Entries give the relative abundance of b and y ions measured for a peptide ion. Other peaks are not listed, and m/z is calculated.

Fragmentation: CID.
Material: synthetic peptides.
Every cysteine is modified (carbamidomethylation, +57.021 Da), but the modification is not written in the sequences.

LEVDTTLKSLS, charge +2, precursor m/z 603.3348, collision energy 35
963.536 Th, 100 [y9]
550.814 Th, 88 [b10(2+)]
243.134 Th, 53 [b2]
864.467 Th, 53 [y8]
987.536 Th, 47 [b9]
434.261 Th, 36 [y4]
772.409 Th, 35 [b7]
547.345 Th, 34 [y5]
749.440 Th, 29 [y7]
900.504 Th, 29 [b8]
1100.620 Th, 27 [b10]
648.393 Th, 25 [y6]
494.271 Th, 20 [b9(2+)]
659.325 Th, 18 [b6]
558.277 Th, 16 [b5]
342.202 Th, 14 [b3]
457.229 Th, 14 [b4]
482.271 Th, 12 [y9(2+)]
306.166 Th, 6 [y3]
219.134 Th, 5 [y2]
546.793 Th, 5 [y10(2+)]
1092.578 Th, 5 [y10]
375.224 Th, 4 [y7(2+)]
450.755 Th, 4 [b8(2+)]

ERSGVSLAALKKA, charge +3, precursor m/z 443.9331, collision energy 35
401.263 Th, 100 [y8(2+)]
530.366 Th, 88 [y5]
601.403 Th, 82 [y6]
301.205 Th, 48 [y6(2+)]
616.305 Th, 48 [b6]
529.273 Th, 42 [b5]
729.389 Th, 39 [b7]
620.872 Th, 33 [b12(2+)]
459.329 Th, 30 [y4]
430.204 Th, 24 [b4]
346.245 Th, 21 [y3]
265.687 Th, 18 [y5(2+)]
357.747 Th, 18 [y7(2+)]
218.150 Th, 15 [y2]
365.198 Th, 15 [b7(2+)]
556.825 Th, 15 [b11(2+)]
800.426 Th, 15 [b8]
436.235 Th, 12 [b9(2+)]
522.824 Th, 12 [y11(2+)]
714.487 Th, 12 [y7]
187.095 Th, 9 [b3(2+)]
492.777 Th, 9 [b10(2+)]
801.519 Th, 9 [y8]
871.463 Th, 9 [b9]
230.168 Th, 6 [y4(2+)]
308.656 Th, 6 [b6(2+)]
373.183 Th, 6 [b3]
984.547 Th, 6 [b10]
286.151 Th, 3 [b2]

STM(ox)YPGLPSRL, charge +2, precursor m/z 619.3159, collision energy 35
739.446 Th, 100 [y7]
472.288 Th, 92 [y4]
766.344 Th, 46 [b7]
499.186 Th, 29 [b4]
525.276 Th, 23 [y9(2+)]
902.509 Th, 21 [y8]
553.769 Th, 18 [b10(2+)]
336.122 Th, 15 [b3]
642.393 Th, 6 [y6]
596.238 Th, 5 [b5]
585.372 Th, 3 [y5]
288.203 Th, 2 [y2]
575.800 Th, 2 [y10(2+)]
653.260 Th, 2 [b6]
1049.545 Th, 2 [y9]
375.235 Th, 1 [y3]
950.429 Th, 1 [b9]

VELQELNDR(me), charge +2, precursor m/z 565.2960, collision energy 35
451.241 Th, 100 [y7(2+)]
901.474 Th, 85 [y7]
660.331 Th, 80 [y5]
788.390 Th, 65 [y6]
531.289 Th, 60 [y4]
229.118 Th, 49 [b2]
418.204 Th, 39 [y3]
470.261 Th, 20 [b4]
342.202 Th, 19 [b3]
599.304 Th, 19 [b5]
712.388 Th, 17 [b6]
304.162 Th, 8 [y2]
515.762 Th, 8 [y8(2+)]
189.135 Th, 4 [y1]
394.698 Th, 4 [y6(2+)]
826.430 Th, 4 [b7]
941.457 Th, 4 [b8]
1030.516 Th, 3 [y8]

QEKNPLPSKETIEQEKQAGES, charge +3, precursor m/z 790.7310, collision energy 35
876.406 Th, 100 [y8]
748.347 Th, 75 [y7]
811.923 Th, 75 [b14(2+)]
683.372 Th, 49 [b12(2+)]
940.492 Th, 48 [b16(2+)]
1004.521 Th, 48 [b17(2+)]
1040.039 Th, 48 [b18(2+)]
1005.448 Th, 46 [y9]
619.305 Th, 31 [y6]
1068.550 Th, 31 [b19(2+)]
626.830 Th, 28 [b11(2+)]
738.862 Th, 28 [y13(2+)]
1118.532 Th, 23 [y10]
1133.072 Th, 17 [b20(2+)]
674.815 Th, 9 [y12(2+)]
894.468 Th, 9 [b8]
491.210 Th, 7 [y5]
710.383 Th, 7 [b6]
258.108 Th, 6 [b2]
386.203 Th, 6 [b3]
782.378 Th, 5 [y14(2+)]
1022.563 Th, 5 [b9]
355.695 Th, 4 [b6(2+)]
363.151 Th, 4 [y4]
610.294 Th, 4 [y11(2+)]
1151.605 Th, 4 [b10]
438.707 Th, 2 [y8(2+)]
500.246 Th, 2 [b4]
887.447 Th, 2 [y16(2+)]
935.973 Th, 2 [y17(2+)]
1252.653 Th, 2 [b11]
1365.737 Th, 2 [b12]
404.222 Th, 1 [b7(2+)]
511.785 Th, 1 [b9(2+)]
1494.780 Th, 1 [b13]

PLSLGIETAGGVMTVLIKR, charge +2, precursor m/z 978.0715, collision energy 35
1073.650 Th, 100 [y10]
1374.777 Th, 61 [y13]
873.003 Th, 58 [y17(2+)]
1245.735 Th, 58 [y12]
1144.687 Th, 42 [y11]
860.539 Th, 35 [y7]
1016.628 Th, 29 [y9]
829.487 Th, 26 [y16(2+)]
1544.883 Th, 23 [y15]
729.498 Th, 16 [y6]
529.382 Th, 13 [y4]
710.408 Th, 13 [b7]
811.456 Th, 13 [b8]
882.493 Th, 13 [b9]
959.607 Th, 13 [y8]
416.298 Th, 10 [y3]
581.366 Th, 10 [b6]
772.945 Th, 10 [y15(2+)]
1095.604 Th, 10 [b12]
1487.861 Th, 10 [y14]
468.282 Th, 6 [b5]
628.450 Th, 6 [y5]
687.892 Th, 6 [y13(2+)]
929.545 Th, 6 [y18(2+)]
939.515 Th, 6 [b10]
1781.024 Th, 6 [b18]
303.214 Th, 3 [y2]
411.260 Th, 3 [b4]
1539.845 Th, 3 [b16]

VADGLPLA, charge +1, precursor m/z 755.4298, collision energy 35
300.192 Th, 100 [y3]
456.245 Th, 70 [b5]
666.382 Th, 51 [b7]
286.140 Th, 8 [b3]
553.298 Th, 6 [b6]
585.324 Th, 5 [y6]
413.276 Th, 2 [y4]
343.161 Th, 1 [b4]
470.297 Th, 1 [y5]

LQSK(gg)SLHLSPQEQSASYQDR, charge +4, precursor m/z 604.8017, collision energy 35
559.957 Th, 100 [b14(3+)]
668.300 Th, 93 [y5]
554.809 Th, 90 [b9(2+)]
530.946 Th, 71 [b13(3+)]
488.260 Th, 48 [b12(3+)]
667.365 Th, 39 [b11(2+)]
731.886 Th, 37 [b12(2+)]
739.337 Th, 33 [y6]
795.915 Th, 32 [b13(2+)]
581.268 Th, 31 [y4]
826.369 Th, 27 [y7]
839.431 Th, 26 [b14(2+)]
583.636 Th, 21 [b15(3+)]
418.204 Th, 18 [y3]
709.687 Th, 14 [b18(3+)]
874.950 Th, 13 [b15(2+)]
586.952 Th, 12 [y15(3+)]
445.246 Th, 11 [b11(3+)]
370.172 Th, 8 [y6(2+)]
413.688 Th, 8 [y7(2+)]
477.717 Th, 8 [y8(2+)]
242.150 Th, 6 [b2]
334.654 Th, 6 [y5(2+)]
654.794 Th, 6 [y11(2+)]
918.466 Th, 6 [b16(2+)]
290.146 Th, 5 [y2]
542.239 Th, 5 [y9(2+)]
549.257 Th, 4 [y14(3+)]
725.686 Th, 4 [y18(3+)]
291.138 Th, 3 [y4(2+)]
511.293 Th, 3 [b8(2+)]
658.352 Th, 3 [b5]
454.751 Th, 2 [b7(2+)]
748.029 Th, 2 [b19(3+)]
754.852 Th, 2 [y13(2+)]
768.372 Th, 2 [y19(3+)]
771.436 Th, 2 [b6]
954.428 Th, 2 [y8]
386.222 Th, 1 [b6(2+)]
696.675 Th, 1 [y17(3+)]
698.310 Th, 1 [y12(2+)]
823.382 Th, 1 [y14(2+)]
1108.611 Th, 1 [b9]

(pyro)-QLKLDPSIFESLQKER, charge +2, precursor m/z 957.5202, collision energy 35
1333.711 Th, 100 [y11]
581.329 Th, 45 [b5]
1036.542 Th, 17 [y8]
760.431 Th, 9 [y6]
1448.738 Th, 8 [y12]
667.359 Th, 7 [y11(2+)]
466.302 Th, 6 [b4]
889.474 Th, 5 [y7]
878.498 Th, 4 [b8]
1149.626 Th, 4 [y9]
845.462 Th, 3 [y14(2+)]
1236.658 Th, 3 [y10]
560.315 Th, 2 [y4]
673.399 Th, 2 [y5]
724.873 Th, 2 [y12(2+)]
781.415 Th, 2 [y13(2+)]
1154.609 Th, 2 [b10]
1561.822 Th, 2 [y13]
432.257 Th, 1 [y3]
765.414 Th, 1 [b7]
1739.921 Th, 1 [b15]

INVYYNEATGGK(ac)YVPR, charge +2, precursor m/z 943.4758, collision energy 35
818.452 Th, 100 [y7]
1614.780 Th, 80 [b14]
919.500 Th, 77 [y8]
990.537 Th, 66 [y9]
1233.622 Th, 61 [y11]
534.303 Th, 50 [y4]
761.430 Th, 40 [y6]
1396.686 Th, 39 [y12]
272.172 Th, 37 [y2]
371.240 Th, 36 [y3]
1119.579 Th, 29 [y10]
1515.711 Th, 26 [b13]
1352.648 Th, 22 [b12]
704.409 Th, 21 [y5]
896.415 Th, 21 [b7]
1559.749 Th, 20 [y13]
1068.500 Th, 15 [b9]
653.329 Th, 12 [b5]
967.452 Th, 12 [b8]
1125.521 Th, 12 [b10]
829.912 Th, 11 [y14(2+)]
767.372 Th, 9 [b6]
327.203 Th, 8 [b3]
490.266 Th, 8 [b4]
1182.543 Th, 7 [b11]
780.378 Th, 6 [y13(2+)]
698.846 Th, 4 [y12(2+)]
856.420 Th, 3 [b15(2+)]
1658.817 Th, 2 [y14]
1711.833 Th, 2 [b15]
886.934 Th, 1 [y15(2+)]

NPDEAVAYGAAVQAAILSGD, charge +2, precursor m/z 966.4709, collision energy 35
944.505 Th, 100 [y10]
988.437 Th, 57 [b10]
1072.563 Th, 54 [y12]
860.378 Th, 51 [b8]
1306.664 Th, 42 [y14]
1158.543 Th, 37 [b12]
774.399 Th, 33 [y8]
1059.474 Th, 28 [b11]
1235.627 Th, 28 [y13]
626.278 Th, 24 [b6]
873.468 Th, 24 [y9]
1541.759 Th, 22 [b16]
697.315 Th, 19 [b7]
917.400 Th, 17 [b9]
1428.675 Th, 12 [b15]
391.182 Th, 11 [y4]
1286.601 Th, 11 [b13]
646.341 Th, 8 [y7]
1015.542 Th, 8 [y11]
1357.638 Th, 7 [b14]
527.210 Th, 6 [b5]
504.266 Th, 5 [y5]
1654.844 Th, 5 [b17]
575.304 Th, 3 [y6]
1405.732 Th, 3 [y15]
456.173 Th, 2 [b4]
1476.769 Th, 2 [y16]